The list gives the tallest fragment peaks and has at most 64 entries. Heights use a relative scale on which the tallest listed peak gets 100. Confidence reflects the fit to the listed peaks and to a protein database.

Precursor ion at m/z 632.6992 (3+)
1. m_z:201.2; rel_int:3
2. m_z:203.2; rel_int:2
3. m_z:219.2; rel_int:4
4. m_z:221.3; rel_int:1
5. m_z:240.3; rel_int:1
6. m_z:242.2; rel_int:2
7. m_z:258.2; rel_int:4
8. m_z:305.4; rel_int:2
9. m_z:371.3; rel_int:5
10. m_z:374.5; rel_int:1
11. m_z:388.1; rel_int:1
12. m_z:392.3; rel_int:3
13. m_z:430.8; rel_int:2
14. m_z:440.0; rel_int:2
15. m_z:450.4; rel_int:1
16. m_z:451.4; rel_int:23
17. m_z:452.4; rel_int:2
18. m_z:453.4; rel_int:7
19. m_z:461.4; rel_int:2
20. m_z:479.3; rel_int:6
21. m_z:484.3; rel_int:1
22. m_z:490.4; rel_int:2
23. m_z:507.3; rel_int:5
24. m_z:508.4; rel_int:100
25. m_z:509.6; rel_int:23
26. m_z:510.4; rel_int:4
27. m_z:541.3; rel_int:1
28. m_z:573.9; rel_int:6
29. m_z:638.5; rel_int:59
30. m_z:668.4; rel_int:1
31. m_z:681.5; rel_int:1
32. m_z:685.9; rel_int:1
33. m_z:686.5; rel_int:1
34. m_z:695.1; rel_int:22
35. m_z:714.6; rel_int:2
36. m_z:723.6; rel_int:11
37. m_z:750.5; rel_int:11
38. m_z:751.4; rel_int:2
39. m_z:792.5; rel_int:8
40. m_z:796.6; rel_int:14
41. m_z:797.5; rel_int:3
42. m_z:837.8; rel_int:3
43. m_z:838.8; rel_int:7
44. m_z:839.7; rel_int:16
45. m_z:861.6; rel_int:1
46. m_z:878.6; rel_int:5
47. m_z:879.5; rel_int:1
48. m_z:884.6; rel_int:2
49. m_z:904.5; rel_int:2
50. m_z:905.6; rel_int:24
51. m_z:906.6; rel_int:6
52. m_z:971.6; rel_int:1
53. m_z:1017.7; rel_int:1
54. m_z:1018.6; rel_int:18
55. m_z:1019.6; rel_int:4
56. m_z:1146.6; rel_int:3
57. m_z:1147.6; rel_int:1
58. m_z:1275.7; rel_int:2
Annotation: {"392.3": "b1", "451.4": "y1", "452.4": "y1 isotope", "453.4": "b6++", "479.3": "b2", "490.4": "y2-H2O", "508.4": "y2", "509.6": "y2 isotope", "573.9": "b8++", "638.5": "b9++", "695.1": "b10++", "714.6": "b11-H2O++", "723.6": "b11++", "750.5": "y4", "751.4": "y4 isotope", "792.5": "b5", "878.6": "y5", "879.5": "y5 isotope", "905.6": "b6", "906.6": "b6 isotope", "1018.6": "b7", "1019.6": "b7 isotope", "1146.6": "b8", "1147.6": "b8 isotope", "1275.7": "b9"}
Suggested sequence: [+304.2054]-SSPSEILQELGK[+304.2054] - confident, 99%
Mods: an iTRAQ 8-plex tag on the N-terminus and an iTRAQ 8-plex tag on K12
Theoretical neutral mass: 1895.0825 Da
Precursor error: -3.6 ppm
Intensity explained: 78%
Cleavages seen: 9 of 11
Order not fixed by the main ion series: P3-E5

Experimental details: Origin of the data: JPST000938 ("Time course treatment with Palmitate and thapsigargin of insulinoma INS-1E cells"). Derived from Rattus rattus. Rat INS-1E insulinoma cells were treated with palmitate or thapsigargin over a time course (0, 4, 16, 24 h) in biological duplicate, each set labelled with iTRAQ 8-plex. The study maps the beta-cell proteome response to lipotoxicity and ER stress. Recorded for this sample: material: INS-1E insulinoma cells; strain: INS-1E. Protein cleavage by trypsin. The measurements used LTQ Orbitrap Velos as the mass spectrometer and CID for fragmentation. Fragments were measured at unit resolution, so match them within 0.5 m/z.